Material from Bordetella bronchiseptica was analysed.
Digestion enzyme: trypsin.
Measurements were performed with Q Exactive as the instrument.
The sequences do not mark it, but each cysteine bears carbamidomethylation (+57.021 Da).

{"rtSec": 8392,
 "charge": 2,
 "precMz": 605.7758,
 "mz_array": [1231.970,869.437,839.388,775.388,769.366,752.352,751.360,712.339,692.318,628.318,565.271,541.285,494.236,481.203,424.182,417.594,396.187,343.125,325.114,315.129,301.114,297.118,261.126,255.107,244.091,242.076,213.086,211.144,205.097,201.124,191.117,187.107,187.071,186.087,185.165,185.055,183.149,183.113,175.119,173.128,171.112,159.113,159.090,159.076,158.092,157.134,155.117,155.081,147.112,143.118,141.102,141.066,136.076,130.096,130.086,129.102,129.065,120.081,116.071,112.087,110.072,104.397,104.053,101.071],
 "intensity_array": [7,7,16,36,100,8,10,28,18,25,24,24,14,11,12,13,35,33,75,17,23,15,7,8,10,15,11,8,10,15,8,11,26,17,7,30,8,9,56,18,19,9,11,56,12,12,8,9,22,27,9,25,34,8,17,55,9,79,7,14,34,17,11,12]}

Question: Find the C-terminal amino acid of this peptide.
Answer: R (arginine).

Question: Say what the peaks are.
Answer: Imm-M (104.053); Imm-R-NH3 (112.087); Imm-F (120.081); y1-NH3 (158.092); a2 (159.076); Imm-W (159.090); y1 (175.119); int. AGG (186.087); b2 (187.071); b3 (244.091); b4 (301.114); y4-CH4SO (541.285); y5-CH4SO (628.318); y5 (692.318); y6-CH4SO (775.388); y6 (839.388)

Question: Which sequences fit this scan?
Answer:
1) DAGGAFSPWM(ox)R | 0.90